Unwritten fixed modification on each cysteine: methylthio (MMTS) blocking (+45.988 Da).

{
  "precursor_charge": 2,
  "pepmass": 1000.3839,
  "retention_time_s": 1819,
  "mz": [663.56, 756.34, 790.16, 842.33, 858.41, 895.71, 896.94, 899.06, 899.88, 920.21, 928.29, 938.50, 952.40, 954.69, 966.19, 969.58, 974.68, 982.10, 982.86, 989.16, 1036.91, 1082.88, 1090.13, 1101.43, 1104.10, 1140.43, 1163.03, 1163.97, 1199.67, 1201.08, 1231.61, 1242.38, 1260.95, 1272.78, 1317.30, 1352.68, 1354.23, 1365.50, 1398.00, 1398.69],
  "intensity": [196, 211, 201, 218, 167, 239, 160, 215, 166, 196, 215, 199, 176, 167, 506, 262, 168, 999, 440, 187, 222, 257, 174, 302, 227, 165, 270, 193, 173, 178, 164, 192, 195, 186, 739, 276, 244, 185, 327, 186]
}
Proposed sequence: GGGGGGYGSGGSSYGSGGGSYGSGGG 60%; alternatively something else 40%
Observed mass: 1998.753 Da
Interpreted peaks: 842.33 y11, 938.50 b13, 1101.43 b14, 920.21 b13-H2O, 1140.43 b15-H2O

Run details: Species listed for the study: Caenorhabditis elegans and Homo sapiens. The sample: material: whole worms; genotype: HA::PAQR-2 (endogenous tag); extract: anti-HA immunoprecipitate; method: Orbitrap Fusion, CID ion trap. The proteins underwent trypsin digestion. Fragmentation method: CID. Fragment tolerance: 0.5 m/z.